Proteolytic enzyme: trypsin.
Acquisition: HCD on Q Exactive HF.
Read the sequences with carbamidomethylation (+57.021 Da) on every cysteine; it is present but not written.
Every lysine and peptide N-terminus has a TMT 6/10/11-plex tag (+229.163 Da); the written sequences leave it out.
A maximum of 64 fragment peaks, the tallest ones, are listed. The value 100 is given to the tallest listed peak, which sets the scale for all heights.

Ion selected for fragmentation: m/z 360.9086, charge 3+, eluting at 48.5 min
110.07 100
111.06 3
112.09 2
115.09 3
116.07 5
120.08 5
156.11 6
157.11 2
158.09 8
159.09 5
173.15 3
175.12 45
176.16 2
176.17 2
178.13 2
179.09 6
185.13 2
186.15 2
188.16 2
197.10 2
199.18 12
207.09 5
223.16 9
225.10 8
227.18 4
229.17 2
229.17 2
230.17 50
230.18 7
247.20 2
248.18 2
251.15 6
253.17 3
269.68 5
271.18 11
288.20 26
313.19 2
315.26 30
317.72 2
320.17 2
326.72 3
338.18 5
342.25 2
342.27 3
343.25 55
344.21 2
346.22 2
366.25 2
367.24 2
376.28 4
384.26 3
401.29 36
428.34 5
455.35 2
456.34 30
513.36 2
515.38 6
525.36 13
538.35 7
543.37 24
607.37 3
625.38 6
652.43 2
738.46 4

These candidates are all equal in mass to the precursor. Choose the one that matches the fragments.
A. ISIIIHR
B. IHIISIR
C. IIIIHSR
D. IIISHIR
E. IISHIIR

Best fit: E

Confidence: 0.90
Other candidates: LLSHLLR [0.05]
Annotated peaks, taking the likeliest candidate: 175.12 [y1+]; 288.20 [y2+]; 401.29 [y3+]; 538.35 [y4+]; 269.68 [y4++]; 625.38 [y5+]; 313.19 [y5++]; 738.46 [y6+]; 343.25 [b1+]; 456.34 [b2+]; 543.37 [b3+]; 157.11 [y1-H2O+]; 158.09 [y1-NH3+]; 271.18 [y2-NH3+]; 384.26 [y3-NH3+]; 607.37 [y5-H2O+]; 525.36 [b3-H2O+]; 315.26 [a1+]; 428.34 [a2+]; 515.38 [a3+]; 197.10 [SH-CO internal]; 199.18 [II-CO internal]; 207.09 [SH-H2O internal]; 223.16 [HI-CO internal]; 225.10 [SH internal]; 227.18 [II internal]; 251.15 [HI internal]; 320.17 [ISH-H2O internal]; 338.18 [ISH internal]; 110.07 [immonium H]; 112.09 [immonium R-NH3]; 230.17 [cleaved tag]